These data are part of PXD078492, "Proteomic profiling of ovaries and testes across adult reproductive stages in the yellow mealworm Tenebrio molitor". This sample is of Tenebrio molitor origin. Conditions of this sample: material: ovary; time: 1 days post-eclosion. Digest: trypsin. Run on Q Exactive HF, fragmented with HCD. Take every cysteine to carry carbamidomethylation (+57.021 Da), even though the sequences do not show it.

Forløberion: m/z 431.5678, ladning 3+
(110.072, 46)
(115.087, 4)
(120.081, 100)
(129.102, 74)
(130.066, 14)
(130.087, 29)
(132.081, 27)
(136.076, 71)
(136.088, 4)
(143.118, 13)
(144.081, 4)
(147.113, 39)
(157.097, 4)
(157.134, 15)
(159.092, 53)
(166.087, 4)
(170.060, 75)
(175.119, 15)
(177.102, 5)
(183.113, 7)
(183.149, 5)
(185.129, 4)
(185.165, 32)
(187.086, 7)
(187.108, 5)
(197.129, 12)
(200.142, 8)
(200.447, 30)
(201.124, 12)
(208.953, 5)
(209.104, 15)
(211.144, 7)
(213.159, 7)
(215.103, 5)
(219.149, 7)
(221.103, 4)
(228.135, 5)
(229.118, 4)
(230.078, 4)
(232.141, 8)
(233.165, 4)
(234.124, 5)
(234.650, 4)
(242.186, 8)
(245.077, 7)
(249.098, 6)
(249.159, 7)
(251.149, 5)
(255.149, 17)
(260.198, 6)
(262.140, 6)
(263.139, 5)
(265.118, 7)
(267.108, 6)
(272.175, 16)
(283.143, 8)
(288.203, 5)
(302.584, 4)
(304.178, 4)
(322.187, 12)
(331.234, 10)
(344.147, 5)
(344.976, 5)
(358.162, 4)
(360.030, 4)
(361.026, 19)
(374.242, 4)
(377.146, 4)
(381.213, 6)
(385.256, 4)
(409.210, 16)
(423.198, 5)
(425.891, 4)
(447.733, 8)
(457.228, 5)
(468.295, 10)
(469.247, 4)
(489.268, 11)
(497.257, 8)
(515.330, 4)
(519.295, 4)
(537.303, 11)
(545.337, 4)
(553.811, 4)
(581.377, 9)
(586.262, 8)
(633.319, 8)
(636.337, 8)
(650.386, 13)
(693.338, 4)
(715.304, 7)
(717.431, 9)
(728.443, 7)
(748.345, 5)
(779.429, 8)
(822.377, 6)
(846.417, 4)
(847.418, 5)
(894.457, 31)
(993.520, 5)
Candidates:
1) WLVDELKFDK | 99%
Mods: none | Theoretical neutral mass: 1291.6812 Da | Precursor error: +0.3 ppm | Share of listed intensity explained: 36% | Cleavages seen: 9 of 9 | Measured neutral mass: 1291.682 Da | Order not shown by the fragments: none
Peak labels: y1 = 147.113, y2 = 262.140, y3 = 409.210, y4 = 537.303, y5 = 650.386, y6 = 779.429, y7 = 894.457, y7(2+) = 447.733, y8 = 993.520, y9(2+) = 553.811, y1-H2O = 129.102, y1-NH3 = 130.087, y4-H2O = 519.295, y6-H2O(2+) = 381.213, a2 = 272.175, p-NH3(3+) = 425.891, VDE internal = 344.147, DEL internal = 358.162, LVDE internal = 457.228, imm(F) = 120.081, imm(W) = 159.092